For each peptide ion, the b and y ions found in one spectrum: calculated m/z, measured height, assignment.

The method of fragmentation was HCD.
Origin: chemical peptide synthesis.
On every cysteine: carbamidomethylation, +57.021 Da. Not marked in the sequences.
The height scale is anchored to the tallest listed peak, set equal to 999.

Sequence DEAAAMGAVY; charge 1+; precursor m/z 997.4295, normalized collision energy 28
m/z 182.081 intensiteit 20 y1
m/z 245.077 intensiteit 80 b2
m/z 281.150 intensiteit 80 y2
m/z 316.114 intensiteit 370 b3
m/z 387.151 intensiteit 490 b4
m/z 409.208 intensiteit 20 y4
m/z 458.188 intensiteit 799 b5
m/z 540.249 intensiteit 110 y5
m/z 589.229 intensiteit 260 b6
m/z 611.286 intensiteit 30 y6
m/z 646.250 intensiteit 679 b7
m/z 717.287 intensiteit 999 b8
m/z 816.356 intensiteit 190 b9

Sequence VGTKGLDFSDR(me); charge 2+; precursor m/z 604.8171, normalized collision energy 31
m/z 157.097 intensiteit 40 b2
m/z 189.135 intensiteit 200 y1
m/z 258.145 intensiteit 40 b3
m/z 386.240 intensiteit 40 b4
m/z 391.194 intensiteit 20 y3
m/z 443.261 intensiteit 40 b5
m/z 476.248 intensiteit 370 y8++
m/z 526.772 intensiteit 190 y9++
m/z 538.262 intensiteit 220 y4
m/z 555.283 intensiteit 350 y10++
m/z 556.345 intensiteit 50 b6
m/z 653.289 intensiteit 240 y5
m/z 671.372 intensiteit 50 b7
m/z 766.373 intensiteit 150 y6
m/z 823.394 intensiteit 999 y7
m/z 951.489 intensiteit 110 y8
m/z 1020.500 intensiteit 50 b10
m/z 1052.537 intensiteit 30 y9
m/z 1109.559 intensiteit 20 y10

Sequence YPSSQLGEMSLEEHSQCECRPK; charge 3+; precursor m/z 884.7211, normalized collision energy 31
m/z 244.166 intensiteit 60 y2
m/z 261.123 intensiteit 190 b2
m/z 348.155 intensiteit 110 b3
m/z 400.267 intensiteit 20 y3
m/z 435.187 intensiteit 40 b4
m/z 560.297 intensiteit 110 y4
m/z 563.246 intensiteit 90 b5
m/z 601.264 intensiteit 170 y9++
m/z 665.785 intensiteit 130 y10++
m/z 676.330 intensiteit 70 b6
m/z 689.340 intensiteit 60 y5
m/z 730.306 intensiteit 80 y11++
m/z 733.352 intensiteit 20 b7
m/z 786.848 intensiteit 80 y12++
m/z 830.364 intensiteit 549 y13++
m/z 849.371 intensiteit 150 y6
m/z 862.394 intensiteit 40 b8
m/z 895.885 intensiteit 220 y14++
m/z 960.406 intensiteit 130 y15++
m/z 977.429 intensiteit 120 y7
m/z 988.917 intensiteit 999 y16++
m/z 1045.459 intensiteit 460 y17++
m/z 1064.461 intensiteit 340 y8
m/z 1109.488 intensiteit 150 y18++
m/z 1153.004 intensiteit 270 y19++
m/z 1196.520 intensiteit 480 y20++
m/z 1201.520 intensiteit 210 y9
m/z 1245.046 intensiteit 70 y21++
m/z 1330.563 intensiteit 90 y10
m/z 1459.605 intensiteit 80 y11
m/z 1572.689 intensiteit 40 y12
m/z 1659.721 intensiteit 30 y13
m/z 1790.762 intensiteit 20 y14